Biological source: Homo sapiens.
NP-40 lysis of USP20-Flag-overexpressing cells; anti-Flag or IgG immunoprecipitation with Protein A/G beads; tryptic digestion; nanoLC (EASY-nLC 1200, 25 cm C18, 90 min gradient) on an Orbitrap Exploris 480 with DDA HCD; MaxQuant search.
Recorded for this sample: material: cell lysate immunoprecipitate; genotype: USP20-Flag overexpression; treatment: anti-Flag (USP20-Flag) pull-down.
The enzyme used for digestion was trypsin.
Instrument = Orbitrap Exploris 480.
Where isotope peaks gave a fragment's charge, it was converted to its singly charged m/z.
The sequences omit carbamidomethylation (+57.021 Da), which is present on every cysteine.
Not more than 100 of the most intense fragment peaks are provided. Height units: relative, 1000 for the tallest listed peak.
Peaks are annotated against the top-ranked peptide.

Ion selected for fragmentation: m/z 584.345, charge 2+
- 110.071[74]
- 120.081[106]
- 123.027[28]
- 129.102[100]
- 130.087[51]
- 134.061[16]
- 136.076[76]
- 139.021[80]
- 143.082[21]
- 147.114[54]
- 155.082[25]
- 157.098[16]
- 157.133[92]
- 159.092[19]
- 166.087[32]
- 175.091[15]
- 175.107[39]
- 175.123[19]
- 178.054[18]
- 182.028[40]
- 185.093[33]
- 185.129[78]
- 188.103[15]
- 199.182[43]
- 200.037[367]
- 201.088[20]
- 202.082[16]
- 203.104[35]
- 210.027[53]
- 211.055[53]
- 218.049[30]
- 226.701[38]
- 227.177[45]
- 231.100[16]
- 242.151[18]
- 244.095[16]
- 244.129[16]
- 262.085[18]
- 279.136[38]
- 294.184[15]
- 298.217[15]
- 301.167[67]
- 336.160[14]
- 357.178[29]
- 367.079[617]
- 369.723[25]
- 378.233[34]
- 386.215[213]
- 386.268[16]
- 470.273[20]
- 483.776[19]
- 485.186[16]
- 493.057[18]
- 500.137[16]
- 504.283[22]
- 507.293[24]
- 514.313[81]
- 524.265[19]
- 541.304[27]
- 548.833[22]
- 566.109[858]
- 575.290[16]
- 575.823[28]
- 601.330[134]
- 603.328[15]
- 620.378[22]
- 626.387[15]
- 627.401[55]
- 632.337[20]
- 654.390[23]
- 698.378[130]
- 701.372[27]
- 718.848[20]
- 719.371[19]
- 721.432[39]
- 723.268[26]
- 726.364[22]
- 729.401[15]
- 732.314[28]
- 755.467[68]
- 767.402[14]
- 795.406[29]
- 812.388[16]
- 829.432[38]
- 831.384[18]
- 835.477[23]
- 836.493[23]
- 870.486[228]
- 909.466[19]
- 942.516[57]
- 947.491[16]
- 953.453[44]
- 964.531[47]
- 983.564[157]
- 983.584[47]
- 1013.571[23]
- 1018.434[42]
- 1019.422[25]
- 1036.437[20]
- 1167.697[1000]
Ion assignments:
* 1167.697 = p
* 870.486 = y8
* 386.215 = y4
* 983.564 = y9
* 157.133 = a2
* 514.313 = y5
* 185.129 = b2
* 755.467 = y7
* 627.401 = y6
* 378.233 = y7++
* 541.304 = b5
* 369.723 = y7-NH3++
* 654.390 = b6
* 548.833 = y10++
* 175.123 = y1
* 483.776 = y9-NH3++
* 298.217 = b3
ID: ALIDQLKPGGR, firm, 99%
PTMs: none
Formula: C51H90N16O15
Share of listed intensity explained: 32%
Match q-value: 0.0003
Protein: Protein-L-isoaspartate(D-aspartate) O-methyltransferase (PCMT1, P22061)
Organism: Homo sapiens
Neutral mass: 1166.675 Da
Termini: one end was not made by the enzyme
Order not fixed by the main ion series: P8-G10